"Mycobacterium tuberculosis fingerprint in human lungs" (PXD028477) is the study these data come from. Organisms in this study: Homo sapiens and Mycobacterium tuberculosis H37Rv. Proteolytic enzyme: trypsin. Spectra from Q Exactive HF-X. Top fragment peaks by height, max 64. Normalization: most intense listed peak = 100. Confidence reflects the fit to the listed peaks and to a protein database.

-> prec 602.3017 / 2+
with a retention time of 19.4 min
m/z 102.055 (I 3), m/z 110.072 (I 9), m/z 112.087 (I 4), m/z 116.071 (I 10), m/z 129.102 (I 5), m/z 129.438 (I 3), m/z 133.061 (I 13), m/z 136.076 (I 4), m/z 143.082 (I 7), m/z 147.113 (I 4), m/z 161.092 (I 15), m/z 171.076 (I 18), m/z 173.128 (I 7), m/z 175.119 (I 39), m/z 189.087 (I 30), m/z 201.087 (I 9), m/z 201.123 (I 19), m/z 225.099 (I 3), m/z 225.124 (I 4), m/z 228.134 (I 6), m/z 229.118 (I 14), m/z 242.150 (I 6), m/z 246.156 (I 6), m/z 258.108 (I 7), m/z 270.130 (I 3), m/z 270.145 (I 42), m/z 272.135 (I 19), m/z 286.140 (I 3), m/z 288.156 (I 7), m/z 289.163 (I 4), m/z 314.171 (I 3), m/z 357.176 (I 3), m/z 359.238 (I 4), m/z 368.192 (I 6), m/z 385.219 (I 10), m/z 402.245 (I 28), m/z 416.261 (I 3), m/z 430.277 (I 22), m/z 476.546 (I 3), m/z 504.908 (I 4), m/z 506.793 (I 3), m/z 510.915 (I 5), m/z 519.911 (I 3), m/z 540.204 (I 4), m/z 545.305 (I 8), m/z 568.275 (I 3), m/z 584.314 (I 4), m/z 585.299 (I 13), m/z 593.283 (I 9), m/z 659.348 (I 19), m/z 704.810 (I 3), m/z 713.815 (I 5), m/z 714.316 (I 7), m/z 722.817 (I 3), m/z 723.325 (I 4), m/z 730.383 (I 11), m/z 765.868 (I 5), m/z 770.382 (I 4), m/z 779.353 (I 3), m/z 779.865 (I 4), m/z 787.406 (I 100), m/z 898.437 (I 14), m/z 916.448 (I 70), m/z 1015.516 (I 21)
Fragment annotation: y1 +R (175.12), y2 +A (246.16), y3 +L (359.24), y4 +A (430.28), y5 +D (545.31), y6 +N (659.35), y7 +A (730.38), y8 +G (787.41), y9 +E (916.45), y10 +V (1015.52), b2 +ST (189.09), b3 +V (288.16), y8-NH3 (770.38), y9-H2O (898.44), b2-H2O (171.08), b3-H2O (270.15), a2 (161.09), internal TV-CO (173.13), internal TV (201.12), internal VE (229.12), internal EGA (258.11), internal VEG (286.14), internal VEGA (357.18), Imm-E (102.06), Imm-R-NH3 (112.09)
Match: STVEGANDALAR, 0.99
PTMs: none
Theoretical neutral mass: 1202.5891 Da
Bonds covered: 10 of 11
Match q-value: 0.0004
Protein's organism: Mycobacterium tuberculosis